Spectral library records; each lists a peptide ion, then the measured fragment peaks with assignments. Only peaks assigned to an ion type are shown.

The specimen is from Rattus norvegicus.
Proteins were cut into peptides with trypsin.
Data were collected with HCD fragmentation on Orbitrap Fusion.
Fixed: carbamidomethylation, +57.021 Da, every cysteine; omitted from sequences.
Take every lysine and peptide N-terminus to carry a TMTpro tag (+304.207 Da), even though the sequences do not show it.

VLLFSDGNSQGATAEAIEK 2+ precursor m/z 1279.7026
305.214; 40.8 intact tag,
376.288; 37.7 a1,
404.283; 100.0 b1,
451.320; 62.2 y1,
489.372; 6.7 a2,
517.367; 74.3 b2,
562.351; 5.0 y2-H2O,
580.362; 38.1 y2,
602.456; 5.4 a3,
630.451; 66.1 b3,
693.446; 23.2 y3,
749.525; 7.0 a4,
764.483; 24.2 y4,
777.519; 29.9 b4,
864.551; 5.6 b5,
893.525; 6.2 y5,
964.563; 10.9 y6,
979.577; 21.0 b6,
1065.611; 9.5 y7,
1150.644; 7.3 b8,
1193.663; 6.0 y9
Probability correct: 99%